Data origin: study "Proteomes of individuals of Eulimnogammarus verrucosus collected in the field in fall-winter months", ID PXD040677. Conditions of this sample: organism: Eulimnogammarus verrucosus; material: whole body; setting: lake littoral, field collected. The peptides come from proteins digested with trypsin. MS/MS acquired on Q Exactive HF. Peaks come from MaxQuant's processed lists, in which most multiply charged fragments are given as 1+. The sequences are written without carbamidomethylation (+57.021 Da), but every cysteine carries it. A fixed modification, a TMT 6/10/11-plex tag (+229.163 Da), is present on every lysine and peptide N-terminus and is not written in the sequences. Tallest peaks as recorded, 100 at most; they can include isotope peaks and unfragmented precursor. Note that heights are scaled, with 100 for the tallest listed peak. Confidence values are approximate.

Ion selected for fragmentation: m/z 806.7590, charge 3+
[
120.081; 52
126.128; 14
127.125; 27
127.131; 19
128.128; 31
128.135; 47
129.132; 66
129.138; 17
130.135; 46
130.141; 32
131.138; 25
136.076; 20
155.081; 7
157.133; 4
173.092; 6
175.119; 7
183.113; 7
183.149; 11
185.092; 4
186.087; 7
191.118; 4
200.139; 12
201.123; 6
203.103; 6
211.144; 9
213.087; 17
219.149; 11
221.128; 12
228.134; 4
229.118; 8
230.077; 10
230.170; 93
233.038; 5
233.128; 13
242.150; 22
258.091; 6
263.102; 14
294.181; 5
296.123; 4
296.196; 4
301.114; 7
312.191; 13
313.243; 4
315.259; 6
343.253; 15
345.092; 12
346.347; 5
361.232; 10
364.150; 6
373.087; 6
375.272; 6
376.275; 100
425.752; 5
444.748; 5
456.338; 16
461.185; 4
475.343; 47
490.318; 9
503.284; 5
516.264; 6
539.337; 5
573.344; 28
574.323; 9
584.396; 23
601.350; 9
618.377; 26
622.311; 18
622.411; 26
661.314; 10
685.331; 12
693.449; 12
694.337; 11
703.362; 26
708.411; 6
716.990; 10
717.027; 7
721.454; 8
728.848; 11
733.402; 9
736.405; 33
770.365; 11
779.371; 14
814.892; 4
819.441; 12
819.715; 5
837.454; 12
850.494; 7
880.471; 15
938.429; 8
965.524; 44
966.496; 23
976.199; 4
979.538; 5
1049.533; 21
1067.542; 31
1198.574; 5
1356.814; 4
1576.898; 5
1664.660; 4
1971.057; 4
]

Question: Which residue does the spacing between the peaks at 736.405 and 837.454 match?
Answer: Observed difference: 101.049. Matching residue: threonine (T). Residue mass: 101.048.

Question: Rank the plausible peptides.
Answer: LTEYTETMLQVFDQNK (prob. 99%)

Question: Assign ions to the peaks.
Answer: 120.081 [Imm-F]; 126.128 [tag reporter]; 127.125 [tag reporter]; 127.131 [tag reporter]; 128.128 [tag reporter]; 128.135 [tag reporter]; 129.132 [tag reporter]; 129.138 [tag reporter]; 130.135 [tag reporter]; 130.141 [tag reporter]; 131.138 [tag reporter]; 136.076 [Imm-Y]; 230.170 [whole tag]; 315.259 [a1]; 343.253 [b1]; 376.275 [y1]; 490.318 [y2]; 573.344 [b3]; 601.350 [y3-NH3]; 618.377 [y3]; 708.411 [a4]; 733.402 [y4]; 736.405 [b4]; 819.441 [b5-H2O]; 837.454 [b5]; 880.471 [y5]; 966.496 [b6]; 979.538 [y6]; 1049.533 [b7-H2O]; 1067.542 [b7]; 1198.574 [b8]

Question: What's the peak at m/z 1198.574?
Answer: The peak at m/z 1198.574 belongs to b8, i.e. the first 8 residues (LTEYTETM), charge 1+.

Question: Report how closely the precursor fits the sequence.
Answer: Calculation gives m/z 806.7591, hence an error of -0.1 ppm.

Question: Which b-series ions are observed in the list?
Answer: b1, b3, b4, b5, b6, b7 and b8.

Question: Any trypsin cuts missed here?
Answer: It has none.